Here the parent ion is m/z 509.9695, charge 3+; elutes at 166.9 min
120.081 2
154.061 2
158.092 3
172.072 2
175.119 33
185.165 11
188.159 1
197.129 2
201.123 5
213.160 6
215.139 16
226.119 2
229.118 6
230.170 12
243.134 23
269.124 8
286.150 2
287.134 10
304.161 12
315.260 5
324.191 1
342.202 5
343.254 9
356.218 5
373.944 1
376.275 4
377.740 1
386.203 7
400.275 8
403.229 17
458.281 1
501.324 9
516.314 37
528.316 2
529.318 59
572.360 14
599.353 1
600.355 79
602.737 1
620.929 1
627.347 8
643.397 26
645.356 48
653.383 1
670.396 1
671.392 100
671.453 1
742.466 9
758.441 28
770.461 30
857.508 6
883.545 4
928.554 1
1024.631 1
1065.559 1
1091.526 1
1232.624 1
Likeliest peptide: (+229.16)-LGEAAVLEIVER
Estimated confidence: 99%
Close rivals: none found
Chemical formula: C65[13C]4H119N16[15N]O21; Calculated mass: 1526.8871 Da; Cleavages seen: 11 of 11; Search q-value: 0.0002; Protein match: Acid sphingomyelinase-like phosphodiesterase 3b (SMPDL3B, Q92485); Position in protein: 103-114; Precursor neutral mass: 1526.887 Da
Peak labels: 158.092 (y1-17) | 175.119 (y1) | 185.165 (int VL-28) | 201.123 (int VE-28) | 213.160 (int VL) | 215.139 (int LE-28) | 229.118 (int VE) | 230.170 (whole tag) | 243.134 (int LE) | 286.150 (y2-18) | 287.134 (y2-17) | 304.161 (y2) | 315.260 (a1) | 324.191 (int VLE-18) | 342.202 (int VLE) | 343.254 (b1) | 356.218 (int LEI) | 386.203 (y3-17) | 400.275 (b2) | 403.229 (y3) | 501.324 (a3) | 516.314 (y4) | 529.318 (b3) | 572.360 (a4) | 600.355 (b4) | 627.347 (y5-18) | 643.397 (a5) | 645.356 (y5) | 653.383 (b5-18) | 671.392 (b5) | 742.466 (a6) | 758.441 (y6) | 770.461 (b6) | 857.508 (y7) | 883.545 (b7) | 928.554 (y8)

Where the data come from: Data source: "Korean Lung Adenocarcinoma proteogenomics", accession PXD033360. Species of origin: Homo sapiens. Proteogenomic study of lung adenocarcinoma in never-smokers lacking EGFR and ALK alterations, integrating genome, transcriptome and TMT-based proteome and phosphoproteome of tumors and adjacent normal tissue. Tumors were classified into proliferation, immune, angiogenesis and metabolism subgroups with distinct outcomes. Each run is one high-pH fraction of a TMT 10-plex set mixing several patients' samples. Sample details: material: lung tissue; clinical group: never-smoker lung adenocarcinoma without EGFR or ALK alteration; extract: tryptic peptides, high-pH reversed-phase fraction, global proteome; fraction: 10. The digesting enzyme was trypsin. Acquisition: HCD on Q Exactive.